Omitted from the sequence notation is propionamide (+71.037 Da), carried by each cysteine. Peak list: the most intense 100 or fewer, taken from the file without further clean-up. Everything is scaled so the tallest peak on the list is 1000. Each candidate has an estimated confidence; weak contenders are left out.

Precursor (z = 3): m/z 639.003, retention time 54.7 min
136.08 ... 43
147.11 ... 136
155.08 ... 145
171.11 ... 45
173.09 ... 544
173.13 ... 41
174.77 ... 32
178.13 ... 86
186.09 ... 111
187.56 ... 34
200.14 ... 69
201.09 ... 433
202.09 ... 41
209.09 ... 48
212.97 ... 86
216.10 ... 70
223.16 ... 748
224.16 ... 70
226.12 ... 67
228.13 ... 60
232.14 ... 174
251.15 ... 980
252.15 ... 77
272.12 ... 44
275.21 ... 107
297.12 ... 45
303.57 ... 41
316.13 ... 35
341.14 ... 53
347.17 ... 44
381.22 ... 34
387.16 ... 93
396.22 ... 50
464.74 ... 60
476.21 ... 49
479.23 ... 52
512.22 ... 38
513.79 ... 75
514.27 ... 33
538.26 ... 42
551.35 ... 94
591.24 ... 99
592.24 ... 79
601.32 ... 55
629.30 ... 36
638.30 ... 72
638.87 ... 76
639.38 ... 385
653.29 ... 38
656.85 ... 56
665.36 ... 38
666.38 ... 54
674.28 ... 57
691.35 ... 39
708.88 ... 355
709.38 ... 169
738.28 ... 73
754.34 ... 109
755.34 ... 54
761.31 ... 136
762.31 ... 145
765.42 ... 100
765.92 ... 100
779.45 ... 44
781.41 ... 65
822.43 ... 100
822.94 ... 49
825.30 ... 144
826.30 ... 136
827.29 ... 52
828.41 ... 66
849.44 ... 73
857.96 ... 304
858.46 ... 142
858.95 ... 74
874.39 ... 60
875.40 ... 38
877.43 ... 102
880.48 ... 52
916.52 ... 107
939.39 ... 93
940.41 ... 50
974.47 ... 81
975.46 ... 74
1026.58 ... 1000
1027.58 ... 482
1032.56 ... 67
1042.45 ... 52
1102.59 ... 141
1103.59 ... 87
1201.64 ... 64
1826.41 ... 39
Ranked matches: {"AEANLSQVADHLDYIKK": "secure"}
Modified residues: none; Formula: C84H135N23O28; Calculated mass: 1913.9847 Da; Explained intensity: 31%; Backbone bonds with an ion: 13 of 16; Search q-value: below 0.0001; Taxon: Bos taurus
Fragment annotation: 136.08 is imm Y | 147.11 is y1 | 173.09 is a2 | 201.09 is b2 | 202.09 is b2 13C | 272.12 is b3 | 275.21 is y2 | 551.35 is y4 | 601.32 is y10++ | 656.85 is y11-NH3++ | 665.36 is y11++ | 666.38 is y5 | 708.88 is y12++ | 709.38 is y12++ 13C | 765.42 is y13++ | 765.92 is y13++ 13C | 779.45 is y6 | 822.43 is y14++ | 822.94 is y14++ 13C | 849.44 is y15-NH3++ | 857.96 is y15++ | 858.46 is y15++ 13C | 916.52 is y7 | 1102.59 is y9 | 1103.59 is y9 13C | 1201.64 is y10

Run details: The analysed material came from Bos taurus. Experimental condition: strain: German Holstein; material: kidney cortex and medulla; medium: total mixed ration, 15% crude protein. Proteins were cut into peptides with trypsin. Source instrument: Q Exactive HF.